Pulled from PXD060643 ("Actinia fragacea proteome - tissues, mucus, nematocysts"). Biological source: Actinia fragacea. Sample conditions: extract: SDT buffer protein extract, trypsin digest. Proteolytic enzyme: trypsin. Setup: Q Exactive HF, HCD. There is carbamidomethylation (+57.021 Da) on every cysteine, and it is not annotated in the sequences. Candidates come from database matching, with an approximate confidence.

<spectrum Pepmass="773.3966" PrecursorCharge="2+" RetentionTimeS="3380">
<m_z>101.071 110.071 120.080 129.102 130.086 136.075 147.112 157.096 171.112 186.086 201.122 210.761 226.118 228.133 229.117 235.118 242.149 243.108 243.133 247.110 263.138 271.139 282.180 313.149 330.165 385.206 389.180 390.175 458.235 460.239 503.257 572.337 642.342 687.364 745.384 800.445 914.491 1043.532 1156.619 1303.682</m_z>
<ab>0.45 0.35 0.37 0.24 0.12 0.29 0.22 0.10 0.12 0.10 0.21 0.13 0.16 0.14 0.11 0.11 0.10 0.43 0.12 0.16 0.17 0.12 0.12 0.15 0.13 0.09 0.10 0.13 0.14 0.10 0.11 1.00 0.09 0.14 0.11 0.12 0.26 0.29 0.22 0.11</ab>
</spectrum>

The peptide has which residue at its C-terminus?
K, that is, lysine.

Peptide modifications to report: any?
No, none to report.

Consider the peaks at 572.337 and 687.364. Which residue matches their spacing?
The spacing comes out at 115.027. That corresponds to aspartate (D), residue mass 115.027.

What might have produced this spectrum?
- GGQFLENLDPSQLK, probability 0.99

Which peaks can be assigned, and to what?
101.071: imm(Q)
120.080: imm(F)
129.102: y1-H2O+
130.086: y1-NH3+
147.112: y1+
186.086: int(GQ)
201.122: int(LD-CO)
228.133: int(NL)
229.117: int(LD)
242.149: int(QL)
243.108: b3+
243.133: int(LE)
313.149: int(PSQ)
390.175: b4+
503.257: b5+
572.337: y5+
687.364: y6+
800.445: y7+
914.491: y8+
1043.532: y9+
1156.619: y10+
1303.682: y11+

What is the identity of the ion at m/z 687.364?
The signal at m/z 687.364 is annotated y6+: the last 6 residues (DPSQLK), charge 1+.